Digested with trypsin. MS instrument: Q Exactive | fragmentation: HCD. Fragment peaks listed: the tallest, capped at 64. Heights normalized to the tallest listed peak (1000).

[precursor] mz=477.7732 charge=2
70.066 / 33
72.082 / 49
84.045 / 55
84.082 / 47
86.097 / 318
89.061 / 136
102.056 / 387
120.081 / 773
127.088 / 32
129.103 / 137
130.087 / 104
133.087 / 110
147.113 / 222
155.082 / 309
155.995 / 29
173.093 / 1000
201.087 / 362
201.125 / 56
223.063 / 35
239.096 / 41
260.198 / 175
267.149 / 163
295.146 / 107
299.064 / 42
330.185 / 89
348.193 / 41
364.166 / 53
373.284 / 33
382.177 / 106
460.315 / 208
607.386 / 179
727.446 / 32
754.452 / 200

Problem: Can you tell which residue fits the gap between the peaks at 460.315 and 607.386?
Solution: Spacing 147.071 -> phenylalanine (F), residue mass 147.068.

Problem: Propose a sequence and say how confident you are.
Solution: AEFFSLIK, probability 99%

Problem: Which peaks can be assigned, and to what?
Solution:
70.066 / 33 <unassigned>
72.082 / 49 <unassigned>
84.045 / 55 <imm(E-H2O)>
84.082 / 47 <imm(K-NH3)>
86.097 / 318 <imm(L/I)>
89.061 / 136 <unassigned>
102.056 / 387 <imm(E)>
120.081 / 773 <imm(F)>
127.088 / 32 <unassigned>
129.103 / 137 <y1-H2O>
130.087 / 104 <y1-NH3>
133.087 / 110 <unassigned>
147.113 / 222 <y1>
155.082 / 309 <unassigned>
155.995 / 29 <unassigned>
173.093 / 1000 <a2>
201.087 / 362 <b2>
201.125 / 56 <int SL>
223.063 / 35 <unassigned>
239.096 / 41 <unassigned>
260.198 / 175 <y2>
267.149 / 163 <int FF-CO>
295.146 / 107 <int FF>
299.064 / 42 <unassigned>
330.185 / 89 <int FSL-H2O>
348.193 / 41 <int FSL>
364.166 / 53 <int FFS-H2O>
373.284 / 33 <y3>
382.177 / 106 <int FFS>
460.315 / 208 <y4>
607.386 / 179 <y5>
727.446 / 32 <unassigned>
754.452 / 200 <y6>